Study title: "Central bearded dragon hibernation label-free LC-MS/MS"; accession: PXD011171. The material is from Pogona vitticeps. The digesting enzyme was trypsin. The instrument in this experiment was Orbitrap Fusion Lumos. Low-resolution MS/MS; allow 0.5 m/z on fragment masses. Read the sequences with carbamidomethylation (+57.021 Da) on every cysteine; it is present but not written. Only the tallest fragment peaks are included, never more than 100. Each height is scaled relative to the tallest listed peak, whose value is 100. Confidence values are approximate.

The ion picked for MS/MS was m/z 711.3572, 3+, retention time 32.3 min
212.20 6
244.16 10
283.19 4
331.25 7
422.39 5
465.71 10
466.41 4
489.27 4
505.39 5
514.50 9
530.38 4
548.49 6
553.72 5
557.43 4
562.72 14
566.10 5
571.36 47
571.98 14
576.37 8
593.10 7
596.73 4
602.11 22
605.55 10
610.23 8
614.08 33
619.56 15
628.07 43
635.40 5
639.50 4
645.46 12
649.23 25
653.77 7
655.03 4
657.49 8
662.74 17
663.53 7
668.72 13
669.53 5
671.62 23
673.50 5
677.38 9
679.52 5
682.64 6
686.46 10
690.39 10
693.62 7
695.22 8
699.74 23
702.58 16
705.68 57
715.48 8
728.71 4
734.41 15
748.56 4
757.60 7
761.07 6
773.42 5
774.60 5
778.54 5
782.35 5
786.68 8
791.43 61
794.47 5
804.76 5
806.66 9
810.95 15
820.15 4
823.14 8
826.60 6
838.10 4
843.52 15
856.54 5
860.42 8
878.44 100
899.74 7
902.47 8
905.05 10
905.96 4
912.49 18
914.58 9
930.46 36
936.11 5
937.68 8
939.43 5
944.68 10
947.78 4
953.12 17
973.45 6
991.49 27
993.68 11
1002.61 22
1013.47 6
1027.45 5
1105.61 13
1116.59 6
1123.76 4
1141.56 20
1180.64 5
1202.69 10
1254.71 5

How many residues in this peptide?
21 residues long.

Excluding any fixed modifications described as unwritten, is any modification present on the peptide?
No, none to report.

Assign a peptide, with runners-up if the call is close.
KVSRNEESPNLSGGTSSASPK, 99%

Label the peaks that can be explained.
- y2, 244.16
- y3, 331.25
- b8 2+, 465.71
- y5, 489.27
- b9 2+, 514.50
- a5, 557.43
- b10 2+, 571.36
- y6, 576.37
- y13 2+, 602.11
- b11 2+, 628.07
- y14 2+, 645.46
- y20 3+, 668.72
- b12 2+, 671.62
- y7, 677.38
- a6, 686.46
- b13 2+, 699.74
- precursor-H2O 3+, 705.68
- y8, 734.41
- y9-H2O, 773.42
- y9, 791.43
- b7, 843.52
- y10-H2O, 860.42
- y10, 878.44
- a8, 902.47
- b8-H2O, 912.49
- b8, 930.46
- y19 2+, 953.12
- y11, 991.49
- b20 2+ or y20-H2O 2+, 993.68
- y20 2+, 1002.61
- b9, 1027.45
- y12, 1105.61
- b10, 1141.56
- y13, 1202.69
- b11, 1254.71

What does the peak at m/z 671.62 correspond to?
m/z 671.62: b12 2+, the first 12 residues (KVSRNEESPNLS), charge 2+.

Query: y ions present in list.
y2, y3, y5, y6, y7, y8, y9, y10, y11, y12, y13, y14, y19 and y20.